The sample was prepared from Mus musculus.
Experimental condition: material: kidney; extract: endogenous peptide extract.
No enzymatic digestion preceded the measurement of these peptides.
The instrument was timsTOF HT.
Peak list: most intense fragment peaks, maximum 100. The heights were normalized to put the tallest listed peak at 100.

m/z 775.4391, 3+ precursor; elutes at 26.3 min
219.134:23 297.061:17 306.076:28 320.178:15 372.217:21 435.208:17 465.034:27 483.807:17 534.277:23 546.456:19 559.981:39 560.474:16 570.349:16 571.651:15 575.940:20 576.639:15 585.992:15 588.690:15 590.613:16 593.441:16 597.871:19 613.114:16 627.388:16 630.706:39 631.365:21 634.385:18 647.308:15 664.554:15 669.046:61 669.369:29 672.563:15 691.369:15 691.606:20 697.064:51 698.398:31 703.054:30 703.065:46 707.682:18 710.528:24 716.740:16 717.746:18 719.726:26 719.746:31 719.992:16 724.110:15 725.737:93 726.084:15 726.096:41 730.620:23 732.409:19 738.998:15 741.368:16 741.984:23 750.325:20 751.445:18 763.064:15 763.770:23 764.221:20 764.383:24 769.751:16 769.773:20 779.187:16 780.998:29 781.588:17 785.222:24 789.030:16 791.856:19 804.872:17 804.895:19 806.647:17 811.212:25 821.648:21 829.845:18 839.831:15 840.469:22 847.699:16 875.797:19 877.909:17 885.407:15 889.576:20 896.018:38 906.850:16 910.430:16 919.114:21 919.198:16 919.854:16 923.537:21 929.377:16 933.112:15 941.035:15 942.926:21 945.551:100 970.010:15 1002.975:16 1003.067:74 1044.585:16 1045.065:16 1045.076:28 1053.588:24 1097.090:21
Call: SAIDKRKQVLQQPGQLVDTSL [90%]
Modifications: none; Formula: C100H174N30O33; Theoretical neutral mass: 2323.2860 Da; Mass error: +4.1 ppm; Matched intensity: 20%; Backbone bonds with an ion: 8 of 20; Protein match: Ankyrin repeat and SAM domain-containing protein 4B (Anks4b, Q8K3X6); Stretches of unproven order: S1-L10, P13-L16
Explained peaks: 219.134 is y2; 320.178 is y3; 435.208 is y4; 534.277 is y5; 570.349 is b10++; 634.385 is b11++; 698.398 is b12++; 769.751 is p-NH3+++; 896.018 is b16++; 945.551 is b17++; 1003.067 is b18++; 1044.585 is b19-H2O++; 1045.076 is b19-NH3++; 1053.588 is b19++; 1097.090 is b20++